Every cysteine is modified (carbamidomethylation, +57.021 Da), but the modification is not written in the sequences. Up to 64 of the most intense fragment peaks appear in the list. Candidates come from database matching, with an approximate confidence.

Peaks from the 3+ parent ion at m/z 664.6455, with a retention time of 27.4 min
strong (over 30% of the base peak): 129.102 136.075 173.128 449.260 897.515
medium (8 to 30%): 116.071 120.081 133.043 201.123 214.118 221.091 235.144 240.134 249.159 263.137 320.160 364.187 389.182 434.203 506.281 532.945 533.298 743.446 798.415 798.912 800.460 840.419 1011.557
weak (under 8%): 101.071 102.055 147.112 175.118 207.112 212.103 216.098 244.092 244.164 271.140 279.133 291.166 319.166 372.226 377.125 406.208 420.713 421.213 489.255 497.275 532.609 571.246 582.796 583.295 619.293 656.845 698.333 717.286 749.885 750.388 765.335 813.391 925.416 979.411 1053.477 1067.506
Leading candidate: SLYVAEYHSEPVEDEKP, 0.90
Chemical formula: C89H130N20O32
Calculated mass: 1990.9160 Da
Intensity explained: 29%
Protein's organism: Homo sapiens
Order not shown by the fragments: S1-L2, A5-E10, P11-E15
Identified fragments: 102.055 -> immonium E, 116.071 -> y1, 136.075 -> immonium Y, 173.128 -> a2, 201.123 -> b2, 244.164 -> y2, 364.187 -> b3, 698.333 -> y6-H2O, 765.335 -> y13^2+, 813.391 -> y7, 925.416 -> y8-NH3

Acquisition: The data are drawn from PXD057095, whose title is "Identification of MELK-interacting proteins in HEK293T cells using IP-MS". Species of origin: Homo sapiens. HEK293T cells transfected 48 h with FLAG-MELK or empty vector; lysates immunoprecipitated with anti-FLAG M2 agarose, eluted with 3×FLAG peptide, trypsin digested; LC-MS/MS on Q Exactive HF. The sample: strain: HEK293T; material: cell lysate; extract: anti-FLAG immunoprecipitate, 3×FLAG peptide eluate; time: 48 h after transfection. Enzymatic digestion was performed using trypsin. Tandem mass spectra were obtained on Q Exactive HF by means of HCD fragmentation.